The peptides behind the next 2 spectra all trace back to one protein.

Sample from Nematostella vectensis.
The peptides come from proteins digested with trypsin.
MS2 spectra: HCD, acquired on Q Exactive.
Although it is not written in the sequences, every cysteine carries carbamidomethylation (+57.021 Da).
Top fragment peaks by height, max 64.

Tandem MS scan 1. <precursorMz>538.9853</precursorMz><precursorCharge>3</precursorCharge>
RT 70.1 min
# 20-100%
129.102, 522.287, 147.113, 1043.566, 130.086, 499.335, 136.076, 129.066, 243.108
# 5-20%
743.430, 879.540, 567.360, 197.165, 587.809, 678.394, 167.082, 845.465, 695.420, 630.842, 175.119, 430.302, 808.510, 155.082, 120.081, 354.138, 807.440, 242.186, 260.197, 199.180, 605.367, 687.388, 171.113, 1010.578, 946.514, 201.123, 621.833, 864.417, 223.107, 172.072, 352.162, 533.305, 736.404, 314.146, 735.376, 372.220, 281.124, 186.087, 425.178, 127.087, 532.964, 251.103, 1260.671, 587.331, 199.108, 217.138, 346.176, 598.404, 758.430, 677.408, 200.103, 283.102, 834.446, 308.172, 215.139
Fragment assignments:
147.113	y1 +K
260.197	y2 +I
430.302	y4 +GL
567.360	y5 +H
695.420	y6 +Q
808.510	y7 +I
879.540	y8 +A
1010.578	y9 +M
587.331	y10++ +Y
1260.671	y11 +S
630.842	y11++
687.388	y12++ +I
242.186	b2 +KI
605.367	b5 +ISY
736.404	b6 +M
807.440	b7 +A
621.833	b11++
129.102	y1-H2O
130.086	y1-NH3
678.394	y6-NH3
533.305	precursor-NH3+++
308.172	int HGL
136.076	imm Y
Plausible peptides:
1) KIISYMAIQHGLIK - 0.99

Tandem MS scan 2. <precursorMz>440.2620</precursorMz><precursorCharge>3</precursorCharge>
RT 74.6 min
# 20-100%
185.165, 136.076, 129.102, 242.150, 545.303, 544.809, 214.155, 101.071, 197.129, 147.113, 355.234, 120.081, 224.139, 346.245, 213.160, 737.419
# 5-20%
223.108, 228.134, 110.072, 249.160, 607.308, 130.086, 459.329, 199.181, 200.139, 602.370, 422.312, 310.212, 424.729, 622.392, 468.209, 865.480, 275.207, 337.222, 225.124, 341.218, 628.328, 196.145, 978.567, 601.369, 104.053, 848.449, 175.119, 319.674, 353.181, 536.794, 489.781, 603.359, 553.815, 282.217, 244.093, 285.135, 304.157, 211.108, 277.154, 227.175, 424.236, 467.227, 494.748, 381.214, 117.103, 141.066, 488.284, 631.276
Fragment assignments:
147.113	y1 +K
275.207	y2 +K
346.245	y3 +A
459.329	y4 +L
622.392	y5 +Y
737.419	y6 +D
865.480	y7 +Q
978.567	y8 +L
489.781	y8++
553.815	y9++ +Q
213.160	b2 +LV
341.218	b3 +Q
129.102	y1-H2O
130.086	y1-NH3
848.449	y7-NH3
424.236	y7-H2O++
424.729	y7-NH3++
544.809	y9-H2O++
545.303	y9-NH3++
185.165	a2
200.139	int AK
214.155	int QL-CO
228.134	int VQ
242.150	int QL
244.093	int QD
249.160	int YL-CO
277.154	int YL
101.071	imm Q
136.076	imm Y
Plausible peptides:
1) LVQLQDYLAKK - 0.99

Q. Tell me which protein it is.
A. Uncharacterized protein (NEMVEDRAFT_v1g248130, A7SYQ0).

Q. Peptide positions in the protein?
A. KIISYMAIQHGLIK (73-86), LVQLQDYLAKK (157-167).

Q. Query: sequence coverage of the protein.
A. Covered residues: 25/182 (14%).